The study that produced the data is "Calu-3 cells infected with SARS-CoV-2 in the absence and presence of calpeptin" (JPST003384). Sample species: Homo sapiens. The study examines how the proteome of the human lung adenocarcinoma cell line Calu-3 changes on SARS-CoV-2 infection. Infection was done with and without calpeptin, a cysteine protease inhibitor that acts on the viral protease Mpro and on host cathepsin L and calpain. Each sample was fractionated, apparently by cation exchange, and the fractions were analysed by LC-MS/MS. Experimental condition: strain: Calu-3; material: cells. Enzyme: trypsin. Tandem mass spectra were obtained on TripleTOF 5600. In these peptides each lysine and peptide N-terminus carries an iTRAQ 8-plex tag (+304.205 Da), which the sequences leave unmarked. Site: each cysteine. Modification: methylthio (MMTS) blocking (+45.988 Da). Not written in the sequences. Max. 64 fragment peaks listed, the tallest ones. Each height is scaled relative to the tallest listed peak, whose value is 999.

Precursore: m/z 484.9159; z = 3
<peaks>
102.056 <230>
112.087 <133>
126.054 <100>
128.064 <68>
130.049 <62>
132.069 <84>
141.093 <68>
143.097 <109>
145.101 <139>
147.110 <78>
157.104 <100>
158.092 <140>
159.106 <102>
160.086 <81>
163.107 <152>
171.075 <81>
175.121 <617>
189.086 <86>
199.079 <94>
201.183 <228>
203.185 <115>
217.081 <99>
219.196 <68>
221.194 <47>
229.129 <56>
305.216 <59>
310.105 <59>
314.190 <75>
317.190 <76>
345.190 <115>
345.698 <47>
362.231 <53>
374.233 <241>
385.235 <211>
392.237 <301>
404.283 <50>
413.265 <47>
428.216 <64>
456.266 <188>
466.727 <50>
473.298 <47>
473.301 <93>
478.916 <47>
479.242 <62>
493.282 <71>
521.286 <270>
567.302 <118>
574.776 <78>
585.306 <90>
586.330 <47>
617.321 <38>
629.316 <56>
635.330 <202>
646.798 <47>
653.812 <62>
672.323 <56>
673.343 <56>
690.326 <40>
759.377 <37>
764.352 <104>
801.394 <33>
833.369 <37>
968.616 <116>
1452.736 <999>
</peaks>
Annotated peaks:
y1+ +R 175.121
y4+ +AAR 473.298
y6++ +SE 345.190
y8++ +NE 466.727
b1+ +S 392.237
b2+ +E 521.286
b3+ +N 635.330
y1-NH3+ 158.092
y2-NH3+ 314.190
y3-NH3+ 385.235
y4-NH3+ 456.266
y5-NH3+ 585.306
y7-NH3+ 801.394
b3-H2O+ 617.321
parent-H2O+++ 478.916
parent-NH3+++ 479.242
parent+ 1452.736
immonium E 102.056
immonium R-NH3 112.087
Top hit: SENESEAARR, probability 99%
Chemical formula: C50[13C]7H97N20[15N]O23
Calculated mass: 1451.7271 Da
Backbone bonds with an ion: 6 of 9
Protein's organism: Homo sapiens
Neutral mass: 1451.726 Da
Order not fixed by the main ion series: S5-E6, A7-R9